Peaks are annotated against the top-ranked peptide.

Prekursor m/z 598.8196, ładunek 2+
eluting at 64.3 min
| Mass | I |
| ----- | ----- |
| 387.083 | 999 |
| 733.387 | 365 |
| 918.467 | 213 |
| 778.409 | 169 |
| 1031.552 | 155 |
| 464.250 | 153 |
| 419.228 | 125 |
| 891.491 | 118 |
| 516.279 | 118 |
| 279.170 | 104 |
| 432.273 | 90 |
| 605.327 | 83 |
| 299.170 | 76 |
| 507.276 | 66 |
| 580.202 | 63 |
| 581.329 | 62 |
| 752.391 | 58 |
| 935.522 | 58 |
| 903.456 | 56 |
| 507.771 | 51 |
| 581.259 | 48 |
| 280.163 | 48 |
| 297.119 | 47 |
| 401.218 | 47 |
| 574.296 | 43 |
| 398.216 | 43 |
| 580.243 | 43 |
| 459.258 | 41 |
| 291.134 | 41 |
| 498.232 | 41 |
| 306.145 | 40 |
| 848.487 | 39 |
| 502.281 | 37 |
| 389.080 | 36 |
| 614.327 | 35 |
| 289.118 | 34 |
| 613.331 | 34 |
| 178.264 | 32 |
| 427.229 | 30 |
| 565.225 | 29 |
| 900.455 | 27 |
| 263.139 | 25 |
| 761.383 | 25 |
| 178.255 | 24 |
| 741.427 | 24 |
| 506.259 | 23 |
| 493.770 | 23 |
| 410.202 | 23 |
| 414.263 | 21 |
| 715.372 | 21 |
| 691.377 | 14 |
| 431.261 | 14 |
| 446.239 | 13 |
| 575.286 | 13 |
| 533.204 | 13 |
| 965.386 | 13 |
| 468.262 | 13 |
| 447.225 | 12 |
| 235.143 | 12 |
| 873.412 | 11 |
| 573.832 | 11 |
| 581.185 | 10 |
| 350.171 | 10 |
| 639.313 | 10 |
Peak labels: 464.250 (y_4), 691.377 (y_6), 778.409 (y_7), 891.491 (y_8), 306.145 (b_3), 419.228 (b_4), 506.259 (b_5), 733.387 (b_7), 299.170 (y_3-18), 446.239 (y_4-18), 447.225 (y_4-17), 761.383 (y_7-17), 289.118 (b_3-17), 401.218 (b_4-18), 715.372 (b_7-18)
Peptide: [Gln->pyro-Glu]-QPPLSQVFQGI
Probability correct: 90%
Not ruled out: nothing close
Modified residues: cyclisation to pyroglutamate on the N-terminus
Formula: C56H85N13O16
Explained intensity: 28%
Cleavages seen: 4 of 10

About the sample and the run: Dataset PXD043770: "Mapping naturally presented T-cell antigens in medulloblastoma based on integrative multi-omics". The sample originates from Homo sapiens. Sample conditions: material: brain tumor tissue; clinical group: medulloblastoma; extract: HLA class I immunoprecipitation (W6/32). Protease: none. Recorded with CID fragmentation (instrument: Orbitrap Fusion Lumos).